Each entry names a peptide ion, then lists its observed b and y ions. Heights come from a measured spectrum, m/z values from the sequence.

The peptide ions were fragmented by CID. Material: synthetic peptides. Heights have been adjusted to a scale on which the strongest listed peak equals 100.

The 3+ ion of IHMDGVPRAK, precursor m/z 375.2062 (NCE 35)
126.079	1	b2^2+
147.113	2	y1
187.629	1	y3^2+
218.150	1	y2
236.156	35	y4^2+
249.112	1	b4^2+
251.150	29	b2
277.623	1	b5^2+
285.690	1	y5^2+
314.200	30	y6^2+
327.157	4	b6^2+
382.191	2	b3
437.234	65	y8^2+
471.304	100	y4
489.253	5	b9^2+
497.218	17	b4
505.764	43	y9^2+
554.239	38	b5
570.372	1	y5
627.394	2	y6
653.308	11	b6
742.421	2	y7

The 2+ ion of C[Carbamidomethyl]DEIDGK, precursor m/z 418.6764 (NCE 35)
147.113	11	y1
204.134	100	y2
276.065	36	b2
281.148	2	y5^2+
319.161	59	y3
405.107	51	b3
432.245	32	y4
518.192	32	b4
561.288	67	y5
633.218	94	b5
676.315	18	y6
690.240	7	b6

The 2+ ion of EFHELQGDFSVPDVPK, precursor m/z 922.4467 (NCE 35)
277.118	1	b2
343.234	9	y3
414.177	7	b3
458.261	1	y4
478.709	1	b8^2+
502.258	1	y9^2+
543.220	10	b4
555.314	100	y5
594.798	1	y11^2+
595.759	1	b10^2+
645.293	1	b11^2+
651.340	1	y12^2+
654.382	8	y6
656.304	14	b5
693.820	1	b12^2+
741.414	9	y7
751.333	1	b13^2+
784.362	59	b6
784.391	59	y14^2+
800.868	1	b14^2+
841.384	4	b7
849.394	1	b15^2+
888.483	16	y8
956.411	10	b8
1003.509	5	y9
1060.531	38	y10
1103.479	10	b9
1188.589	20	y11
1190.511	8	b10
1289.580	44	b11
1301.674	18	y12
1386.632	1	b12
1430.716	11	y13
1501.659	7	b13
1567.775	1	y14
1600.728	20	b14
1697.781	1	b15

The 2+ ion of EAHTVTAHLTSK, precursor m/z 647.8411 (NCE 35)
201.087	1	b2
234.145	1	y2
320.158	2	b6^2+
335.193	2	y3
338.146	3	b3
379.214	1	y7^2+
424.206	1	b8^2+
439.194	2	b4
448.277	2	y4
479.272	1	y9^2+
480.749	1	b9^2+
531.272	1	b10^2+
547.801	20	y10^2+
574.788	3	b11^2+
583.320	2	y11^2+
585.336	3	y5
639.310	100	b6
656.373	2	y6
710.347	1	b7
757.420	13	y7
847.406	1	b8
856.489	7	y8
957.536	9	y9
960.490	2	b9
1061.537	1	b10
1094.595	1	y10
1148.569	1	b11
1165.632	1	y11

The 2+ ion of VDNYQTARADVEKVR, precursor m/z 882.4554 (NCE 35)
274.187	1	y2
329.146	1	b3
402.282	6	y3
408.732	1	y7^2+
486.783	1	y8^2+
492.209	1	b4
522.301	1	y9^2+
531.325	1	y4
567.762	1	b10^2+
572.825	1	y10^2+
617.297	1	b11^2+
620.267	1	b5
630.393	26	y5
636.855	1	y11^2+
718.386	2	y12^2+
721.315	1	b6
745.420	3	y6
775.408	100	y13^2+
792.352	1	b7
795.400	3	b14^2+
816.457	4	y7
832.921	1	y14^2+
948.453	2	b8
972.559	1	y8
1019.490	1	b9
1043.596	1	y9
1134.517	26	b10
1144.643	1	y10
1233.586	1	b11
1272.702	1	y11
1362.628	8	b12
1490.723	2	b13
1589.792	2	b14

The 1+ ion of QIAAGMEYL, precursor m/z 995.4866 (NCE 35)
295.165	1	y2
313.187	2	b3
384.224	5	b4
424.208	61	y3
441.246	2	b5
555.248	44	y4
572.286	14	b6
612.270	7	y5
683.307	44	y6
701.329	52	b7
754.344	48	y7
864.392	100	b8
867.428	1	y8

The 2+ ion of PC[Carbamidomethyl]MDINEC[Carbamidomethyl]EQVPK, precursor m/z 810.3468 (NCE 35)
244.166	34	y2
258.091	21	b2
343.234	15	y3
389.131	14	b3
445.208	2	y7^2+
471.293	10	y4
502.229	1	y8^2+
504.158	50	b4
600.335	14	y5
616.285	2	y10^2+
617.242	30	b5
731.285	16	b6
760.366	44	y6
860.328	21	b7
889.408	30	y7
1003.451	100	y8
1020.358	7	b8
1116.535	46	y9
1149.401	14	b9
1231.562	45	y10
1277.459	18	b10
1362.603	61	y11
1376.528	97	b11
1473.581	1	b12
1522.633	5	y12

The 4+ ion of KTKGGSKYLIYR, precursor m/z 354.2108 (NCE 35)
120.086	1	b3^3+
139.094	1	b4^3+
158.101	1	b5^3+
169.595	2	y2^2+
175.119	6	y1
179.626	1	b3^2+
187.111	1	b6^3+
208.137	1	b4^2+
226.137	5	y3^2+
229.810	2	b7^3+
230.150	2	b2
236.648	1	b5^2+
282.679	2	y4^2+
284.164	1	b8^3+
314.852	1	y7^3+
321.859	7	b9^3+
333.859	3	y8^3+
338.182	100	y2
352.866	1	y9^3+
364.211	5	y5^2+
395.564	6	y10^3+
413.908	2	b11^3+
415.266	3	b4
425.743	1	b8^2+
429.247	54	y11^3+
451.266	44	y3
471.774	3	y7^2+
472.288	3	b5
482.285	5	b9^2+
500.285	3	y8^2+
528.795	20	y9^2+
559.320	3	b6
564.350	6	y4
687.415	1	b7
727.414	1	y5

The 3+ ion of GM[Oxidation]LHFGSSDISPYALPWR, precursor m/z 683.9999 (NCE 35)
228.107	4	b4^2+
286.171	1	y4^2+
318.148	1	b3
330.152	1	b6^2+
361.198	4	y2
403.221	1	y6^2+
417.184	3	b8^2+
451.748	100	y7^2+
455.207	3	b4
458.251	50	y3
474.698	3	b9^2+
495.264	55	y8^2+
531.240	23	b10^2+
551.806	2	y9^2+
571.335	35	y4
574.756	90	b11^2+
602.276	11	b5
609.319	9	y10^2+
623.282	8	b12^2+
642.372	25	y5
652.835	4	y11^2+
659.297	4	b6
696.351	1	y12^2+
704.814	10	b13^2+
724.862	31	y13^2+
740.332	26	b14^2+
746.329	1	b7
796.874	71	b15^2+
798.396	16	y14^2+
805.436	12	y6
833.361	2	b8
845.401	4	b16^2+
902.488	65	y7
923.468	2	y16^2+
948.388	3	b9
989.520	11	y8
1061.472	23	b10
1102.604	1	y9
1148.504	52	b11
1592.741	1	b15

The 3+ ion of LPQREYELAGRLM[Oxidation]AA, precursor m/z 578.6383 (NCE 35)
211.144	1	b2
248.156	1	b4^2+
289.160	1	y5^2+
308.127	4	y3
312.677	1	b5^2+
317.671	1	y6^2+
339.203	1	b3
353.189	8	y7^2+
394.208	7	b6^2+
409.731	18	y8^2+
421.212	3	y4
458.730	53	b7^2+
474.253	2	y9^2+
495.304	4	b4
515.272	36	b8^2+
550.790	50	b9^2+
555.784	2	y10^2+
620.306	1	y11^2+
624.346	3	b5
634.334	100	y6
657.352	15	b11^2+
698.356	4	y12^2+
705.371	72	y7
713.894	19	b12^2+
762.385	22	y13^2+
787.410	98	b6
787.411	98	b13^2+
810.912	27	y14^2+
818.455	23	y8
822.930	26	b14^2+
916.452	24	b7
947.498	5	y9
1029.536	6	b8
1100.573	1	b9
1110.561	1	y10
1157.595	1	b10
1239.604	1	y11